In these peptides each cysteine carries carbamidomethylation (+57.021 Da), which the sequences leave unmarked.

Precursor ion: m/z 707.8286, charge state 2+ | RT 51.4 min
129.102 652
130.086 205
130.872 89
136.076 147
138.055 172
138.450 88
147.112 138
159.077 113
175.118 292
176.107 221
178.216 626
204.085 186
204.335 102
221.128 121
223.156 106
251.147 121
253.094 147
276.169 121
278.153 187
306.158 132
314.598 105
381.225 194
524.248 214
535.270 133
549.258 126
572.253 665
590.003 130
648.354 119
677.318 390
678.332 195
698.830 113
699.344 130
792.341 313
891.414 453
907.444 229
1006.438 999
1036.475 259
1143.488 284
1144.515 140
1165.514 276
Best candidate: TGLHDVDQGWMR - 99%
Modified residues: none
Molecular formula: C60H91N19O19S
Mass error: -2.3 ppm
Backbone bonds with an ion: 9 of 11
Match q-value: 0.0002
Source protein: Chitinase domain-containing protein 1 (CHID1, Q9BWS9)
Cleavage: one end was not made by the enzyme
Fragment matches: 159.077 = b2, 175.118 = y1, 223.156 = internal LH-CO, 251.147 = internal LH, 253.094 = internal HD, 306.158 = y2, 524.248 = b5, 549.258 = y4, 572.253 = y9 2+, 677.318 = y5, 698.830 = precursor-H2O 2+, 792.341 = y6, 891.414 = y7, 1006.438 = y8, 1143.488 = y9

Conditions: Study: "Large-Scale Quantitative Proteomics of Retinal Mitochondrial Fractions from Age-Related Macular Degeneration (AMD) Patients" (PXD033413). Species of origin: Homo sapiens. Experimental condition: material: retinal pigment epithelium, organelle-enriched fraction; clinical group: early AMD (Minnesota Grading System stage 2). Enzyme: trypsin. The measurements were made on Orbitrap Fusion Lumos.